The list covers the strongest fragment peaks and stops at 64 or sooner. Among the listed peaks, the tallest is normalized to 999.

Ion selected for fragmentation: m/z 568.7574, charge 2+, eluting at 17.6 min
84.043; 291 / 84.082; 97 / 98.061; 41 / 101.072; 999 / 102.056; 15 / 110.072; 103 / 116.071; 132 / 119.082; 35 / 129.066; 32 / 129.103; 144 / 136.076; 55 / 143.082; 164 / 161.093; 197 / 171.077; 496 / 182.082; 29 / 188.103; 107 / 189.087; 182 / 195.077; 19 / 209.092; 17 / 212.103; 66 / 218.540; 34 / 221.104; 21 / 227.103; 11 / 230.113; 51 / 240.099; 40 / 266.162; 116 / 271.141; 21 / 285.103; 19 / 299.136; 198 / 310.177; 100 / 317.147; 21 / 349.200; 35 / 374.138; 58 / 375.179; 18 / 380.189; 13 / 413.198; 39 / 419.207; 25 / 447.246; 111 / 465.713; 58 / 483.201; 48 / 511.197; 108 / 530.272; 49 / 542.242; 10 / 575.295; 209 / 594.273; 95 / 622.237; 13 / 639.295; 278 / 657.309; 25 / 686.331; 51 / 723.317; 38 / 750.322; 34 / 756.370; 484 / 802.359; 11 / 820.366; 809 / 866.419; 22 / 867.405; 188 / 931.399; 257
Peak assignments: 182.082 -> y1 +Y, 310.177 -> y2 +K, 594.273 -> y4 +M(ox)H, 723.317 -> y5 +E, 820.366 -> y6 +P, 189.087 -> b2 +ST, 317.147 -> b3 +Q, 530.272 -> y4-64, 756.370 -> y6-64, 802.359 -> y6-18, 931.399 -> y7-17, 465.713 -> y7-18(2+), 171.077 -> b2-18, 299.136 -> b3-18, 161.093 -> a2, 374.138 -> PEM(ox) internal, 413.198 -> M(ox)HK internal, 511.197 -> PEM(ox)H internal, 542.242 -> EM(ox)HK internal, 639.295 -> PEM(ox)HK internal, 84.043 -> Imm-E-18, 84.082 -> Imm-K-17, 101.072 -> Imm-Q, 102.056 -> Imm-E, 110.072 -> Imm-H, 136.076 -> Imm-Y
Candidate sequences: {"STQPEM(ox)HKY": 0.99}
Mods: oxidation on M6; Formula: C48H73N13O17S; Calculated monoisotopic mass: 1135.4968 Da; Precursor mass error: +3.0 ppm; Matched intensity: 73%; Bond coverage: 6 of 8; Protein match: Ankyrin repeat domain-containing protein 12 (ANKRD12, Q6UB98); Position in protein: 1702-1710; Organism: Homo sapiens; Order not shown by the fragments: S1-T2, M6-H7

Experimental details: Sample source (organism): Homo sapiens. Experimental condition: extract: MHC class I immunoprecipitated peptides. Peptides analyzed as is, no protease digest. Measurements were performed with orbitrap as the instrument.